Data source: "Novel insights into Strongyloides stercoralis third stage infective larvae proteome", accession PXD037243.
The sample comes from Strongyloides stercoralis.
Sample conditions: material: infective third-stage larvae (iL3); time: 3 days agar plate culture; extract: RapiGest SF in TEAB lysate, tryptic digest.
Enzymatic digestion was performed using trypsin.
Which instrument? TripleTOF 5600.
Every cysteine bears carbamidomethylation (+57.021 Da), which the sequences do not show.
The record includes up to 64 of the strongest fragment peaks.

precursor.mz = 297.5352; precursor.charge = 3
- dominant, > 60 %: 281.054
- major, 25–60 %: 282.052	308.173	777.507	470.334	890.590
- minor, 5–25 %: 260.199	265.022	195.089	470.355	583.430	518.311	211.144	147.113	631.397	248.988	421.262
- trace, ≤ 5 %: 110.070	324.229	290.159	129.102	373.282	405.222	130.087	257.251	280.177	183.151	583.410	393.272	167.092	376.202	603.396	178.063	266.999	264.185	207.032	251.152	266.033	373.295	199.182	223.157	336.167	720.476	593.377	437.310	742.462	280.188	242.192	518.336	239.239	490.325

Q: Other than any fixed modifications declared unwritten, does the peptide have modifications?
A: Modifications to report: none.

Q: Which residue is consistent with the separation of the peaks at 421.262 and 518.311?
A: The two peaks differ by 97.049; this matches proline (P), residue mass 97.053.

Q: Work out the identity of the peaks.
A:
110.07 Imm-H
129.10 y(1)-18
130.09 y(1)-17
147.11 y(1)
260.20 y(2)
280.18 a(3)
290.16 b(3)-18
308.17 b(3)
324.23 internal IPI
373.28 y(3)
421.26 b(4)
470.33 y(4)
518.31 b(5)
583.41 y(5)
603.40 a(6)
631.40 b(6)
720.48 y(6)
777.51 y(7)
890.59 p

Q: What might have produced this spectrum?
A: IGHIPIIK
Est. probability: 99%

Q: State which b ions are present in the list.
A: b3, b4, b5 and b6.